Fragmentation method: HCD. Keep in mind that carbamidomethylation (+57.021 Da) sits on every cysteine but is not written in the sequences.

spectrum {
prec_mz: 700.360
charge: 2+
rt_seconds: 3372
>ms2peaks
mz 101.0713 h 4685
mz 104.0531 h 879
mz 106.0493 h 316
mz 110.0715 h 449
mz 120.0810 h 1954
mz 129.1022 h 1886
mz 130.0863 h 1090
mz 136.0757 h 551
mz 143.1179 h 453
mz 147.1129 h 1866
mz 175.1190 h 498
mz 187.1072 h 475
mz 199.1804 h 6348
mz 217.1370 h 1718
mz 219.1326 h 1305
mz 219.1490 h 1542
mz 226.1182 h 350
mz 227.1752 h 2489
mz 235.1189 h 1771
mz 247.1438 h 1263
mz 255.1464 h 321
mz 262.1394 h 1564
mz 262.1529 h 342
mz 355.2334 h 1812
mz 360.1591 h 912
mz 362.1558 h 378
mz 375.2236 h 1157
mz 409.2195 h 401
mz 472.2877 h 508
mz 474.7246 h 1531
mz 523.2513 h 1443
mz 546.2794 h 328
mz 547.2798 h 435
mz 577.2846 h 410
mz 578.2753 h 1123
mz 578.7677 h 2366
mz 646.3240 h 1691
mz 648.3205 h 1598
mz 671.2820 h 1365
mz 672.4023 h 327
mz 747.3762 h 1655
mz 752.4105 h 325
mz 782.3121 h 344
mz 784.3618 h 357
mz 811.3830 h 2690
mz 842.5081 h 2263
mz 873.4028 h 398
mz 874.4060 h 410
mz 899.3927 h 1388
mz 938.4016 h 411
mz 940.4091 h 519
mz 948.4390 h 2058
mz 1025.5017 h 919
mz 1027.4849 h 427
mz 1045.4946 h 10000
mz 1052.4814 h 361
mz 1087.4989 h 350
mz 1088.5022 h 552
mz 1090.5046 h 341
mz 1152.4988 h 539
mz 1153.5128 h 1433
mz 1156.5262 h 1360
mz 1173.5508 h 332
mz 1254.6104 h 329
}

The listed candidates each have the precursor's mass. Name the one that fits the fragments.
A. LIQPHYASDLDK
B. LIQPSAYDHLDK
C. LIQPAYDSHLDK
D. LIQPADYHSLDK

The answer is LIQPHYASDLDK, option A.

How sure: 90%
Peak identities:
mz,ion
147.1129,y1 +K
262.1394,y2 +D
375.2236,y3 +L
577.2846,y5 +SD
648.3205,y6 +A
811.3830,y7 +Y
948.4390,y8 +H
474.7246,y8^2
1045.4946,y9 +P
523.2513,y9^2
1173.5508,y10 +Q
227.1752,b2 +LI
355.2334,b3 +Q
752.4105,b6 +PHY
1025.5017,b9 +ASD
129.1022,y1-H2O
130.0863,y1-NH3
1027.4849,y9-H2O
1156.5262,y10-NH3
578.2753,y10-H2O^2
578.7677,y10-NH3^2
199.1804,a2
226.1182,QP internal
235.1189,PH internal
671.2820,PHYASD internal
101.0713,imm. Q
110.0715,imm. H
136.0757,imm. Y